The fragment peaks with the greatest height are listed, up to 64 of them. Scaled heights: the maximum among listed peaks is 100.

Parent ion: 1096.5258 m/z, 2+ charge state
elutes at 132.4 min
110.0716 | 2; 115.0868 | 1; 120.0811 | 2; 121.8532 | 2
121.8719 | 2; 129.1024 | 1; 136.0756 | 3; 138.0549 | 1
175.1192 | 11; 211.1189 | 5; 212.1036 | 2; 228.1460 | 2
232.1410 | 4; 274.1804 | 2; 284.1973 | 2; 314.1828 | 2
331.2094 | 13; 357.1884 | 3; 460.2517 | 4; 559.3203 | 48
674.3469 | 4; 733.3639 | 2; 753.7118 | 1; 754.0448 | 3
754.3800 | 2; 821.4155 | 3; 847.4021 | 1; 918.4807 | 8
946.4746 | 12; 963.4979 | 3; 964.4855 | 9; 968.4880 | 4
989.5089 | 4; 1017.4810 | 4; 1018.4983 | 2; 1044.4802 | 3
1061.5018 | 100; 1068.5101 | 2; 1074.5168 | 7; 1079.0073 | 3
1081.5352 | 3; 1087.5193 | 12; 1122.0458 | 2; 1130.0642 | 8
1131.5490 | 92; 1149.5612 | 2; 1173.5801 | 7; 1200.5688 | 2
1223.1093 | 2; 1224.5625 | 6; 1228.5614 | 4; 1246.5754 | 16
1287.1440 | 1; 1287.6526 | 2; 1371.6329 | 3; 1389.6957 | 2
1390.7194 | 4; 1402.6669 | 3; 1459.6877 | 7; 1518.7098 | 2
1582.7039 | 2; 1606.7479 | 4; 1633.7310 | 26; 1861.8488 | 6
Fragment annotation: {"imm(F)": 120.0811, "imm(Y)": 136.0756, "y1": 175.1192, "b2-NH3": 211.1189, "b2": 228.1460, "y2": 232.1410, "y3-NH3": 314.1828, "y3": 331.2094, "b3": 357.1884, "y4": 460.2517, "y5": 559.3203, "y6": 674.3469, "b6": 733.3639, "y7": 821.4155, "b8": 847.4021, "a9": 918.4807, "b9": 946.4746, "y8": 968.4880, "b10-NH3": 1044.4802, "b10": 1061.5018, "precursor-H2O 2+": 1087.5193, "y9": 1131.5490, "b11": 1224.5625, "y10-H2O": 1228.5614, "y10": 1246.5754, "b12": 1371.6329, "y12": 1402.6669, "y13": 1459.6877, "b13": 1518.7098, "y14": 1606.7479, "b14": 1633.7310, "b16": 1861.8488}
Putative peptide: AREQTFGGVN[Deamidated]YFFDVEVGR
Assignment confidence: 99%
Elemental formula: C99H142N26O31; Precursor mass error: +1.6 ppm; Explained intensity: 81%; Organism: Homo sapiens; Measured neutral mass: 2191.037 Da; Order not shown by the fragments: A1-R2, Q4-T5

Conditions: Sample from Homo sapiens. Experimental condition: material: stimulated saliva; extract: LysC and trypsin digest; method: nano-LC C18 reversed phase, Q Exactive HF, top12 DDA HCD. Proteolytic enzyme: trypsin. Fragmented by HCD.